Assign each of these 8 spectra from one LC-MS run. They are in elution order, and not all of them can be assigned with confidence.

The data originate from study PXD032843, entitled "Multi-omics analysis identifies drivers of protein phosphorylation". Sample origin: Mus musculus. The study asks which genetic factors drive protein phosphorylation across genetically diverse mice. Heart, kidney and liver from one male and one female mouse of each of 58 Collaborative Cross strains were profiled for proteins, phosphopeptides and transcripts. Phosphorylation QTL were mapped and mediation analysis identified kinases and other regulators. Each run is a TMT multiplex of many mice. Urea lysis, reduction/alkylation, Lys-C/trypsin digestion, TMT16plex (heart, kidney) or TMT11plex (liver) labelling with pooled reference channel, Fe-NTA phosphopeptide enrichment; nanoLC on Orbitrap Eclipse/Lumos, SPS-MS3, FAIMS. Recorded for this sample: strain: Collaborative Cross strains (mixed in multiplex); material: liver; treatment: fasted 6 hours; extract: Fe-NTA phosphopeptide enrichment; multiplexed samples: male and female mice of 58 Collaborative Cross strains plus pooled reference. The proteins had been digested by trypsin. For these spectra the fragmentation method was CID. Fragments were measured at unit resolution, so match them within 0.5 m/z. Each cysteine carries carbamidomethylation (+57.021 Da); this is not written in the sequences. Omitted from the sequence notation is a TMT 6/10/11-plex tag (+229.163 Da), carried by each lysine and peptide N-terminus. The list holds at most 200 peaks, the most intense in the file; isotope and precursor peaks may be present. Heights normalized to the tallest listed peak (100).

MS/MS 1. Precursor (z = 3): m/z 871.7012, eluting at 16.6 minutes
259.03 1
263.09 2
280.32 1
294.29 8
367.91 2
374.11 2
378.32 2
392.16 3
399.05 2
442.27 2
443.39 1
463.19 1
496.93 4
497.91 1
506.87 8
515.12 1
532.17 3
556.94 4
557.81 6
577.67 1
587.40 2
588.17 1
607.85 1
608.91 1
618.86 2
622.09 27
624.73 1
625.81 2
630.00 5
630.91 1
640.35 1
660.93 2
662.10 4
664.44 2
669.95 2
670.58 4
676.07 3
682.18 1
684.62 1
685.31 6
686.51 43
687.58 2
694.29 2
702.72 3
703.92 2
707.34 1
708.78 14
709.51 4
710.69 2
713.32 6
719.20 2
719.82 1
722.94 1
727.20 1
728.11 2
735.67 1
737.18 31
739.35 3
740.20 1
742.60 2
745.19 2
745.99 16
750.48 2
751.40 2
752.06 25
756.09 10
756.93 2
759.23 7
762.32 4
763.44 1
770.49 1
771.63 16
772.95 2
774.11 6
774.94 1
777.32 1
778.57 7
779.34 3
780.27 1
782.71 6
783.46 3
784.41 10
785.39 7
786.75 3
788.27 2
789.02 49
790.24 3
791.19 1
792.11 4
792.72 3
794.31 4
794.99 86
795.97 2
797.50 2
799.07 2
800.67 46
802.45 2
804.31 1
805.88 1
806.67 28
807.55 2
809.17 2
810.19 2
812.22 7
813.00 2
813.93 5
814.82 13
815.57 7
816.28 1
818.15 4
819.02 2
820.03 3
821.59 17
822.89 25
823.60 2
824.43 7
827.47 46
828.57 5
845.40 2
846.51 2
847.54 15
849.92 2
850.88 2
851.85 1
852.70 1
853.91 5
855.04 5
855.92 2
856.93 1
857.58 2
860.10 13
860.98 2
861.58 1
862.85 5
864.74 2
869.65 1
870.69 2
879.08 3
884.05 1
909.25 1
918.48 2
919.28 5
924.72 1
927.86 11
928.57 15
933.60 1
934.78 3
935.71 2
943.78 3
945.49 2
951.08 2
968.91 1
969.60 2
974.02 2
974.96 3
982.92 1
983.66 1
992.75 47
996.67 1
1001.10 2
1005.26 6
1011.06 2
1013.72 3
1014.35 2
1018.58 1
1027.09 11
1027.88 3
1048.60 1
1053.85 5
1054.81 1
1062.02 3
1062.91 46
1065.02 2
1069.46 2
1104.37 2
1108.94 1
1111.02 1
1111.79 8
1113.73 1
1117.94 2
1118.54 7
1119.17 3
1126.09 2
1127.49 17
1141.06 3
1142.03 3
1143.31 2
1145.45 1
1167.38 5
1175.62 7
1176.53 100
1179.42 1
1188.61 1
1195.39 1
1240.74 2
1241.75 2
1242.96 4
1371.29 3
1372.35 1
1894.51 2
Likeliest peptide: KPAQETEETS[Phospho]SQES[Phospho]AEED [0.75] or KPAQETEETSS[Phospho]QES[Phospho]AEED [0.15] or KPAQETEET[Phospho]SSQES[Phospho]AEED [0.05]
The doubt is over which residue is modified.
Observed mass: 2612.082 Da
Peak labels (best match): 263.09 = y2, 294.29 = b1++, 374.11 = y3-H2O, 392.16 = y3, 532.17 = y5-H3PO4, 587.40 = b1, 622.09 = b7++, 686.51 = b8++, 737.18 = b9++, 759.23 = y6, 771.63 = b10-H3PO4++, 814.82 = b11-H3PO4++, 879.08 = b12-H3PO4++, 927.86 = b12++, 943.78 = b13-H3PO4++, 992.75 = b13++, 1027.09 = b14-H3PO4++, 1062.91 = b15-H3PO4++, 1127.49 = b16-H3PO4++, 1371.29 = y11, 1372.35 = y11 iso1

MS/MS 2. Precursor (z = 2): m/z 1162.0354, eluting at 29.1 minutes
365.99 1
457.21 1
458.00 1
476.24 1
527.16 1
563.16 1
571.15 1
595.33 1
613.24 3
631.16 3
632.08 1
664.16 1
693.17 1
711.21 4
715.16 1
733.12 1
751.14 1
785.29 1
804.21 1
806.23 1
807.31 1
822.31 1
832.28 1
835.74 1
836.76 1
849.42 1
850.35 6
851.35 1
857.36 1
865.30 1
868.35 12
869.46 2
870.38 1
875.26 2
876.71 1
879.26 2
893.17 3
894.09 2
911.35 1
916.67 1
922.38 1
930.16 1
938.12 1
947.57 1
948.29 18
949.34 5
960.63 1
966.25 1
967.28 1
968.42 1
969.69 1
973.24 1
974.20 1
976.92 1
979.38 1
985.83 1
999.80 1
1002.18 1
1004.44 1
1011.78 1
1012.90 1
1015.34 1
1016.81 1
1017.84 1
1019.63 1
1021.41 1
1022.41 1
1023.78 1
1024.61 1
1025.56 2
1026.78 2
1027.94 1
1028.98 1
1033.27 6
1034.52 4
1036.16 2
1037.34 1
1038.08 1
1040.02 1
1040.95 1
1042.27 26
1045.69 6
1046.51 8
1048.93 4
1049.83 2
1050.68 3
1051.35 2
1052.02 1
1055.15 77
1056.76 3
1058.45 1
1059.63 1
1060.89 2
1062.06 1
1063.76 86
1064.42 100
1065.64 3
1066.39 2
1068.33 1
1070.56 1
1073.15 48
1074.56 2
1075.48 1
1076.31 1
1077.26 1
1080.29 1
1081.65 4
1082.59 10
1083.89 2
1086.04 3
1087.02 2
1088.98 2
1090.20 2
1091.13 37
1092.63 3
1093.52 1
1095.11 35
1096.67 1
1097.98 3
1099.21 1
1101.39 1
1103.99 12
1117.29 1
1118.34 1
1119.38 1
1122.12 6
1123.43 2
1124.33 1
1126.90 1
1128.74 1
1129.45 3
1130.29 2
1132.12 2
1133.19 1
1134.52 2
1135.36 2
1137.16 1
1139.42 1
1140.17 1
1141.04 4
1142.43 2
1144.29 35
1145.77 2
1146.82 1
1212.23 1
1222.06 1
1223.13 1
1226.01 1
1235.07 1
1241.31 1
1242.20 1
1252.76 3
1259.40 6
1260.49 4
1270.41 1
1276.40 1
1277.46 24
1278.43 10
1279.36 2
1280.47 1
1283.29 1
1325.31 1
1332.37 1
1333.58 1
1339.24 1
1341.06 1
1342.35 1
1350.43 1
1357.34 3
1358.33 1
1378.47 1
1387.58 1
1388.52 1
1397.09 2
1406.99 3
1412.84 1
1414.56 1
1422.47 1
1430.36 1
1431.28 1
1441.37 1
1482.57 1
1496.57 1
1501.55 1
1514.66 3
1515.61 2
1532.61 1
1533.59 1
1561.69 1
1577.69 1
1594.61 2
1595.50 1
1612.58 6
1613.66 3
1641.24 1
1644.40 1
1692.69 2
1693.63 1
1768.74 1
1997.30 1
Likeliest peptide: GTS[Phospho]RPGT[Phospho]PSAEAASTSSTLR [0.50] or GT[Phospho]SRPGT[Phospho]PSAEAASTSSTLR [0.30]
The doubt is over which residue is modified.
Observed mass: 2322.056 Da
Peak labels (best match): 613.24 = b4-H3PO4, 711.21 = b4, 893.17 = y9, 894.09 = y9 iso1, 948.29 = b7-H3PO4, 949.34 = b7-H3PO4 iso1, 1046.51 = b7, 1259.40 = y13-H2O, 1277.46 = y13, 1278.43 = y13 iso1, 1514.66 = y16-H3PO4, 1515.61 = y16-H3PO4 iso1, 1612.58 = y16, 1613.66 = y16 iso1

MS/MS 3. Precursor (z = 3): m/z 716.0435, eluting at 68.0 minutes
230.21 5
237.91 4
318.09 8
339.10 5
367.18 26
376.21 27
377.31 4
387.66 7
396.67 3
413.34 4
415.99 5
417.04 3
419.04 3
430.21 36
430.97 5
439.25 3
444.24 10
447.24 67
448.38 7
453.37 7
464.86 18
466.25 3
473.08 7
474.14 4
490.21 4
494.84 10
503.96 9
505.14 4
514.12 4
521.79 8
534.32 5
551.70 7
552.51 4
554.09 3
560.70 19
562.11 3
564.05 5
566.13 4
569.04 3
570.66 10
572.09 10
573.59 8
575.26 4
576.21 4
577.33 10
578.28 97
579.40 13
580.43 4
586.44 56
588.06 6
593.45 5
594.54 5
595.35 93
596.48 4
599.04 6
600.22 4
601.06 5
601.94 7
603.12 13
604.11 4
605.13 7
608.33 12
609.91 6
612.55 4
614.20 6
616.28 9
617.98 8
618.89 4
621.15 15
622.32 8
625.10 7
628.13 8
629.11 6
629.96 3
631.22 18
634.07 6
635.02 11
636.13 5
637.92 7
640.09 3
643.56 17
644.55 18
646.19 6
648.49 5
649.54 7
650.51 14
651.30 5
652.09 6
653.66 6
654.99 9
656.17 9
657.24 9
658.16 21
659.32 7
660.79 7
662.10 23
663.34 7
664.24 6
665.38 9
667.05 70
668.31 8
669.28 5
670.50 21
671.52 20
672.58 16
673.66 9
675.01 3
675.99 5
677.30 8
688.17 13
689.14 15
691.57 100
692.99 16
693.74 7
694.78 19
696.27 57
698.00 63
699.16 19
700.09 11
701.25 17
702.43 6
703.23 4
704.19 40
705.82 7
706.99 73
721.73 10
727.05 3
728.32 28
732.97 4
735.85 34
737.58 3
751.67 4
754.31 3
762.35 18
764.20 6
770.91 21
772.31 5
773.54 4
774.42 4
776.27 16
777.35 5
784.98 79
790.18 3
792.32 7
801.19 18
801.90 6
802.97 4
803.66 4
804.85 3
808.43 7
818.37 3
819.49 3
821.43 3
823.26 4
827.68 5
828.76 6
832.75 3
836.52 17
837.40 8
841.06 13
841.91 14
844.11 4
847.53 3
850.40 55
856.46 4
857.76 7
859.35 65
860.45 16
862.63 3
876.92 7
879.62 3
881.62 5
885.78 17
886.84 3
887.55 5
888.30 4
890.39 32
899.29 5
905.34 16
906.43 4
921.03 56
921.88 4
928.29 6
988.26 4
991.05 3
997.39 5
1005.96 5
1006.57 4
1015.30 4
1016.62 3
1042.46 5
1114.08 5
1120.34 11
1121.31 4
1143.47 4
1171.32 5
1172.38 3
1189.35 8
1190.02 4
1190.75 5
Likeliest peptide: HPPGSSITNS[Phospho]PALMAK [0.95]
Chemical formula: C85[13C]8H155N22[15N]2O29PS; Bonds covered: 11 of 15; Observed mass: 2145.109 Da; Order taken from the database: P2-S6
Peak labels: 367.18 = b1, 376.21 = y1, 377.31 = y1 iso1, 430.21 = y6++ or y2-NH3, 447.24 = y2, 448.38 = y2 iso1, 464.86 = y7-H3PO4++, 494.84 = b8-H2O++, 503.96 = b8++, 560.70 = b9++, 570.66 = y8++, 578.28 = y3, 579.40 = y3 iso1, 595.35 = b10-H3PO4++, 621.15 = y9++, 644.55 = b10++, 691.57 = y4, 692.99 = b11++, 728.32 = b12++, 735.85 = b13-H3PO4++, 762.35 = y5, 784.98 = b13++, 792.32 = b6, 850.40 = b14++, 859.35 = y6, 860.45 = y6 iso1, 885.78 = b15++, 890.39 = y15++, 1006.57 = b8

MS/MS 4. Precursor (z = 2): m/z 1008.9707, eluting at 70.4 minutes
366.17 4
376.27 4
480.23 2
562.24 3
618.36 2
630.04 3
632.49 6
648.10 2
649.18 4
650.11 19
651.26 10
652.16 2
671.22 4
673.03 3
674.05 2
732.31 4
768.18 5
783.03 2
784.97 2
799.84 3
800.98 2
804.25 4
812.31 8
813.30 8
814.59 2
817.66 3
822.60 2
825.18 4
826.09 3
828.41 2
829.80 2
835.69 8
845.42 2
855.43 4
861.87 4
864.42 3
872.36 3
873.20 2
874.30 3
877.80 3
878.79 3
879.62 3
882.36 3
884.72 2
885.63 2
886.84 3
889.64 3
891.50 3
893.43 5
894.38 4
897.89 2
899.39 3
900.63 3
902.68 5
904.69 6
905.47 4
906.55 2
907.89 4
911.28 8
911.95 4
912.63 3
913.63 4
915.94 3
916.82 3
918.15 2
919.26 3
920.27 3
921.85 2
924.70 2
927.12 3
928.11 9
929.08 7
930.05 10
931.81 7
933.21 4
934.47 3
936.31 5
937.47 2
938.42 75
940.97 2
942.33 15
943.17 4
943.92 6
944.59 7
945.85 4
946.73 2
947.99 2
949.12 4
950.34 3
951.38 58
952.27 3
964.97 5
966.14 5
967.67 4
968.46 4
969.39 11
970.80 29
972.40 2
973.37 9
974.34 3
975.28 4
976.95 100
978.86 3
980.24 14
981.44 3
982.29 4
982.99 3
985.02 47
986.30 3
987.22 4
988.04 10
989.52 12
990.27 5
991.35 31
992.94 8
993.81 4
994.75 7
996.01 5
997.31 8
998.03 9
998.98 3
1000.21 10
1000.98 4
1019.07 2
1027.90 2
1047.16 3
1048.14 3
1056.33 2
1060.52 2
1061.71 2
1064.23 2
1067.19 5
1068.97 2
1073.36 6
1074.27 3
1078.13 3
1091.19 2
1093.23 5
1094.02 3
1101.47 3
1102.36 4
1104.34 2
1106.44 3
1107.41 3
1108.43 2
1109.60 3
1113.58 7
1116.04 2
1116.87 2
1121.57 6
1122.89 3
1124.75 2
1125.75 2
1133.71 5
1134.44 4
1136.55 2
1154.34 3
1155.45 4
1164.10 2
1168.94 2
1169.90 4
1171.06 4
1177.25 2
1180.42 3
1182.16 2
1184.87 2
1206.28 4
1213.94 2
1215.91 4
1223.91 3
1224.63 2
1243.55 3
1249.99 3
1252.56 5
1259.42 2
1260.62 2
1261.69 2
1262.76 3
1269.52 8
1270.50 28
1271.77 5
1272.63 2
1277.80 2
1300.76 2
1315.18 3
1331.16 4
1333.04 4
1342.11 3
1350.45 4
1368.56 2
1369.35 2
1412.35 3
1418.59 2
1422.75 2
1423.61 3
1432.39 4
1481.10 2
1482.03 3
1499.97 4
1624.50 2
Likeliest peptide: YSTS[Phospho]PASSDYSWK [0.70] or YST[Phospho]SPASSDYSWK [0.15] or YS[Phospho]TSPASSDYSWK [0.10]
The doubt is over which residue is modified.
Observed mass: 2015.927 Da
Peak labels (best match): 376.27 = y1, 480.23 = b2, 650.11 = b4-H3PO4, 651.26 = b4-H3PO4 iso1, 812.31 = y4, 845.42 = b5, 1000.21 = parent-H2O++, 1270.50 = b10-H3PO4, 1368.56 = b10

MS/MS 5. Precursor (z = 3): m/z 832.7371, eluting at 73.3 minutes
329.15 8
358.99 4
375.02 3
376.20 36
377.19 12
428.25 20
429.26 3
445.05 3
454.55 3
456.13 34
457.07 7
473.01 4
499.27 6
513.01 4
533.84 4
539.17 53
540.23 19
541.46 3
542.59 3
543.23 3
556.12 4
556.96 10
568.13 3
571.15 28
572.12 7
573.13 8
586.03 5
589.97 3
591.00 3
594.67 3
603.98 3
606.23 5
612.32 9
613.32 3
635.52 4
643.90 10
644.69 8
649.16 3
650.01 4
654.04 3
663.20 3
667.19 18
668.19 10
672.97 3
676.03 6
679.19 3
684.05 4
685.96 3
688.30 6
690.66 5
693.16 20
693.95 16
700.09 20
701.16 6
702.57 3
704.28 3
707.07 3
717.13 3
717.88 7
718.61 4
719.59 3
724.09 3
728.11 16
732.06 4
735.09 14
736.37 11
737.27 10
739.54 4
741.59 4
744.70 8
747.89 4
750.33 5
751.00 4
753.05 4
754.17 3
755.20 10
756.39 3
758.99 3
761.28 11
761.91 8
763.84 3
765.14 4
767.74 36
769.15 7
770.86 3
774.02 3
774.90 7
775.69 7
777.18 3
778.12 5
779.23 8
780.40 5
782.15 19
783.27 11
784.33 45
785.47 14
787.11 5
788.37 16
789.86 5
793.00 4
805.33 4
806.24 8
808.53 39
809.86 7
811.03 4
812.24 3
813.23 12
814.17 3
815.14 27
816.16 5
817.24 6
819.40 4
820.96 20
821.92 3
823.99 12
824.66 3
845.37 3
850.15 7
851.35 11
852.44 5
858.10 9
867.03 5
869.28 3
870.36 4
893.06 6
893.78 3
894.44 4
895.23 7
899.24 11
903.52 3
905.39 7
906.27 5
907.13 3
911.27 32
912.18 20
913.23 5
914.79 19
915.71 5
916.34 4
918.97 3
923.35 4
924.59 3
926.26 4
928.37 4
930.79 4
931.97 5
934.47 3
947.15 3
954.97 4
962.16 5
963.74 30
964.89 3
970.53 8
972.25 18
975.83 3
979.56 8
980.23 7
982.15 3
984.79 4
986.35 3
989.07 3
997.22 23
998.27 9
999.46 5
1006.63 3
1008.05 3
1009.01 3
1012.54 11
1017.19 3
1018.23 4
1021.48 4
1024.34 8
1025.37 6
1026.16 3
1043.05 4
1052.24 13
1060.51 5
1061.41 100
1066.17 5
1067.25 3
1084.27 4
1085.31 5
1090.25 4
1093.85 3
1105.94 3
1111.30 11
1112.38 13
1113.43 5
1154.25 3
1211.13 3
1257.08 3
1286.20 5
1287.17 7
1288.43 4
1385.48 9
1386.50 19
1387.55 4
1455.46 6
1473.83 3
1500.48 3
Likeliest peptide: TGS[Phospho]NISGASSDVSLDEQYK [0.65] or TGSNIS[Phospho]GASSDVSLDEQYK [0.25] or T[Phospho]GSNISGASSDVSLDEQYK [0.10]
The doubt is over which residue is modified.
Observed mass: 2495.189 Da
Peak labels (best match): 376.20 = y1, 377.19 = y1 iso1, 456.13 = y5++, 539.17 = y2, 540.23 = y2 iso1, 571.15 = b4-H3PO4, 572.12 = b4-H3PO4 iso1, 667.19 = y3, 668.19 = y3 iso1, 693.16 = b12++, 744.70 = b14-H3PO4++, 779.23 = y4-NH3, 782.15 = b5, 783.27 = b5 iso1, 784.33 = b14-H2O++, 858.10 = y14++, 869.28 = b6, 899.24 = b8-H3PO4, 911.27 = y5, 912.18 = y5 iso1, 914.79 = y15++, 926.26 = b7, 986.35 = b9-H3PO4, 997.22 = b8, 998.27 = b8 iso1, 1024.34 = y6, 1025.37 = y6 iso1, 1061.41 = b18++, 1084.27 = b9, 1111.30 = y7, 1385.48 = b12

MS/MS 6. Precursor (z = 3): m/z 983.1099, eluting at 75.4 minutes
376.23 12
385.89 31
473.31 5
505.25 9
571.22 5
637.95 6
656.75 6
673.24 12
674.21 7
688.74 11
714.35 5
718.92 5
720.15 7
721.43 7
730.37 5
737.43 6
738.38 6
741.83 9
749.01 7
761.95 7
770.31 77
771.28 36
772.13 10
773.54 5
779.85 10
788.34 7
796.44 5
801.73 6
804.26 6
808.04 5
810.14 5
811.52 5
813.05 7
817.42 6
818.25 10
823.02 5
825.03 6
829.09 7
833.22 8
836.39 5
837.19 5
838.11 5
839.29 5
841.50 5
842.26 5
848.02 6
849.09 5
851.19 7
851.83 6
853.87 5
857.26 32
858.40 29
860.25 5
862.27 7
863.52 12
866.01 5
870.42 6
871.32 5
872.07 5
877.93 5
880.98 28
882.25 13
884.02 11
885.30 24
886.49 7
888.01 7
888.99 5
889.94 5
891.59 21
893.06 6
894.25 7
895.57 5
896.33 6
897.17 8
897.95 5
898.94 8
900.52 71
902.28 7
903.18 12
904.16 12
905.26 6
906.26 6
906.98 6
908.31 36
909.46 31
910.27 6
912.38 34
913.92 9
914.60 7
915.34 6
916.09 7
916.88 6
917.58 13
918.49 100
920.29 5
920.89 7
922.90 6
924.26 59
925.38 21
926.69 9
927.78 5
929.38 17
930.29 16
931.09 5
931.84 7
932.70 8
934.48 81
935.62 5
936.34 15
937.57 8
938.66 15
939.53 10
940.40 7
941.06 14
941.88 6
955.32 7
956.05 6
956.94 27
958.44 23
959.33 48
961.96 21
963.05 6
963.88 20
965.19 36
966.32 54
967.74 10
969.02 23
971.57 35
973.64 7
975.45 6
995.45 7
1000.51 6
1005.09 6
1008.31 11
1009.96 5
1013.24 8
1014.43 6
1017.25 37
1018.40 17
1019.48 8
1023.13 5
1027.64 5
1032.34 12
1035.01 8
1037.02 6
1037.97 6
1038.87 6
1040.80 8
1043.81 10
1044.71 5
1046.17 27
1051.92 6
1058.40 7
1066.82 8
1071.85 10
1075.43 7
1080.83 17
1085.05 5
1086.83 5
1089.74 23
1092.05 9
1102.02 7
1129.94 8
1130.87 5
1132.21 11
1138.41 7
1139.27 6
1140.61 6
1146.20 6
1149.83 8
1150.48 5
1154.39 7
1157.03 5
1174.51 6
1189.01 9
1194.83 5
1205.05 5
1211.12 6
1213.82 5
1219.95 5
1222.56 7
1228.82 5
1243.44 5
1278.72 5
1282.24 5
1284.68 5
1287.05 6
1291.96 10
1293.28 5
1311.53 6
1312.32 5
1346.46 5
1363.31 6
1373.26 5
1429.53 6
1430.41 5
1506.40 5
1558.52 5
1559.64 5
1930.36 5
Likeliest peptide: WGTNSQTS[Phospho]EEEDSGLCSPPAEK [0.40] or WGTNS[Phospho]QTSEEEDSGLCSPPAEK [0.20] or WGTNSQT[Phospho]SEEEDSGLCSPPAEK [0.20] or WGT[Phospho]NSQTSEEEDSGLCSPPAEK [0.10]
The doubt is over which residue is modified.
Observed mass: 2946.308 Da
Peak labels (best match): 376.23 = y1, 385.89 = y5++, 505.25 = y2, 673.24 = y4, 674.21 = y4 iso1, 770.31 = y5, 771.28 = y5 iso1, 779.85 = b11++, 857.26 = y6, 880.98 = b13++, 885.30 = b6-H2O, 886.49 = b6-H2O iso1, 900.52 = b14-H2O++, 903.18 = b6, 956.94 = b15-H2O++, 966.32 = b15++, 1017.25 = y7, 1018.40 = y7 iso1, 1046.17 = b16++, 1089.74 = b17++, 1189.01 = y20-H3PO4++, 1429.53 = b10, 1430.41 = b10 iso1, 1558.52 = b11, 1559.64 = b11 iso1

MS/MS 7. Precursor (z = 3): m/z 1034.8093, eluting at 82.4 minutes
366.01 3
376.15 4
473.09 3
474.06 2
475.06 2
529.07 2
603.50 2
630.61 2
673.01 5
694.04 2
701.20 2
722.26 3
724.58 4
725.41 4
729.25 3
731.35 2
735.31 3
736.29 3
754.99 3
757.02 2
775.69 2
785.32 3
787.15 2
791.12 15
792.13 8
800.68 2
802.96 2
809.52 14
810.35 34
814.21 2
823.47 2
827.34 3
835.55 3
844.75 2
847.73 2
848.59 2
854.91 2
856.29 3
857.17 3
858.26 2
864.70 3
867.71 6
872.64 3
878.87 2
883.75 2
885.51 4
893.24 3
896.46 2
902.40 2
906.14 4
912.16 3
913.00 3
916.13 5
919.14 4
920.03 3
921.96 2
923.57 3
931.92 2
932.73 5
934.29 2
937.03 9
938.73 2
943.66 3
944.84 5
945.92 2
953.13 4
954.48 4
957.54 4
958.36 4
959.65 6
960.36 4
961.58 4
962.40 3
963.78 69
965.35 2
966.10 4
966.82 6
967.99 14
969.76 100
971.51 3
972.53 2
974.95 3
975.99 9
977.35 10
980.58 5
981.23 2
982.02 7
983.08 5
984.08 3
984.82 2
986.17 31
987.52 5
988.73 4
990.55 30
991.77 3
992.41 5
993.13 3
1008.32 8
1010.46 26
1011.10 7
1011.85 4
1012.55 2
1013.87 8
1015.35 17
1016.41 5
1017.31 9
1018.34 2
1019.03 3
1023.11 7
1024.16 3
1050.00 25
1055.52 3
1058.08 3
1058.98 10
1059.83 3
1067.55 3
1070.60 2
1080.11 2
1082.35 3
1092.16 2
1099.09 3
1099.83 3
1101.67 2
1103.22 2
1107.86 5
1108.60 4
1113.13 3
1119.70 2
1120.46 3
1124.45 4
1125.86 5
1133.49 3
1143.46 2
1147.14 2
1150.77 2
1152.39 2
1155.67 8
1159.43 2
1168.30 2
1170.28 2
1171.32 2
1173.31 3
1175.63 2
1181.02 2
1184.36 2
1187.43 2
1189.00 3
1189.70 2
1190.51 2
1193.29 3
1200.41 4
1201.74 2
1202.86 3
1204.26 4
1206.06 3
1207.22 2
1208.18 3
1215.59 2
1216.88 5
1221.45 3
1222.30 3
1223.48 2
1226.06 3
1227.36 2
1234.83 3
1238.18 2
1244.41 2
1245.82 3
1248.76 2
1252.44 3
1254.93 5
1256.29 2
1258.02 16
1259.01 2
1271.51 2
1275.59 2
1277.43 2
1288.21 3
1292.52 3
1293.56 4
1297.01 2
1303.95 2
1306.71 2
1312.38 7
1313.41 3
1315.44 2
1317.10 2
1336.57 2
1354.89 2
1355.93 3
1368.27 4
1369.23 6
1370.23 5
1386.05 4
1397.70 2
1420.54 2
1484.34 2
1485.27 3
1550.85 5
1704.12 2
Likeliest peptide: SYQNSPS[Phospho]S[Phospho]EDGIRPLPEYSTEK [0.25] or SYQNS[Phospho]PS[Phospho]SEDGIRPLPEYSTEK [0.20] or SYQNS[Phospho]PSS[Phospho]EDGIRPLPEYSTEK [0.10] or S[Phospho]YQNS[Phospho]PSSEDGIRPLPEYSTEK [0.10]
The doubt is over which residue is modified.
Observed mass: 3101.406 Da
Peak labels (best match): 809.52 = b5, 810.35 = y12++, 1010.46 = b16-H3PO4++, 1015.35 = y15++, 1050.00 = y16-H3PO4++, 1271.51 = b9-H3PO4

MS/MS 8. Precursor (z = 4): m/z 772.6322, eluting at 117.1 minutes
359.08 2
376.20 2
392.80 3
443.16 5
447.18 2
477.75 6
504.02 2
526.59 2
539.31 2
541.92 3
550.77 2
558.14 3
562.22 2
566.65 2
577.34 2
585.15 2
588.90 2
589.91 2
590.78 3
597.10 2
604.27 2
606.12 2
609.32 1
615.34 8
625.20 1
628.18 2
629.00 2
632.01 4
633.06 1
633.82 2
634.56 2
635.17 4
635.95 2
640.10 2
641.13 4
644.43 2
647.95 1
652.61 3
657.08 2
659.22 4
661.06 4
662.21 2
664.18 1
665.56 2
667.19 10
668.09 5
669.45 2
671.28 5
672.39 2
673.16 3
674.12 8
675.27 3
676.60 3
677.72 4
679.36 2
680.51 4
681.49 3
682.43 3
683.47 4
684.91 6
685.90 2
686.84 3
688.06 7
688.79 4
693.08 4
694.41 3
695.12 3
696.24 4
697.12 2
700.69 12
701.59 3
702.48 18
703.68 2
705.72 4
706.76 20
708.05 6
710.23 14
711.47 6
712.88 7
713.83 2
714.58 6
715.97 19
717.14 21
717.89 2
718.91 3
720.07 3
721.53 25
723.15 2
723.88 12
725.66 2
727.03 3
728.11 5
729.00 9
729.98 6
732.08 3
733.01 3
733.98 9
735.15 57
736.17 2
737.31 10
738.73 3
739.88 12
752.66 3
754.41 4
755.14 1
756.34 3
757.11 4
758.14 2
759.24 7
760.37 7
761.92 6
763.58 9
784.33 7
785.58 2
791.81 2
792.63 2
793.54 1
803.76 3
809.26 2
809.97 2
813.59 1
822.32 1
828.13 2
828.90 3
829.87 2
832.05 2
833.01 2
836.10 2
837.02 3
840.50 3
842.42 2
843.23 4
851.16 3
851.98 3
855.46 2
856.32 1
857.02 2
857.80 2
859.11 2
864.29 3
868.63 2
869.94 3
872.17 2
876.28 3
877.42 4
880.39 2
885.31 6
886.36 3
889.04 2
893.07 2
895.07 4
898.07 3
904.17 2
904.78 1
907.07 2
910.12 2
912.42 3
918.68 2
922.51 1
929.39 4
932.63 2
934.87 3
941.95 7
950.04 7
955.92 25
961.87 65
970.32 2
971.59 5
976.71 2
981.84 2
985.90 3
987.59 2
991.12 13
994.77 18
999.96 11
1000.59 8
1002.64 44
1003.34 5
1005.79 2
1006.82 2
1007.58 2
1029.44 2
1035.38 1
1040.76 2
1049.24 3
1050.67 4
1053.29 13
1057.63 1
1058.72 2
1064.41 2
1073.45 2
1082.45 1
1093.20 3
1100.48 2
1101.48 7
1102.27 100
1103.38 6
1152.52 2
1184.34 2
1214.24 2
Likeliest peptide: LQSLLTSQENSSTTS[Phospho]PARNSLTQEVS [0.60] or LQSLLTSQENSSTTSPARNS[Phospho]LTQEVS [0.10] or LQSLLTSQENSSTTSPARNSLT[Phospho]QEVS [0.05]
The doubt is over which residue is modified.
Observed mass: 3086.500 Da
Peak labels (best match): 715.97 = b11++, 735.15 = y13++, 763.58 = y7, 877.42 = y8, 994.77 = y18++, 1053.29 = y20-H3PO4++, 1102.27 = y20++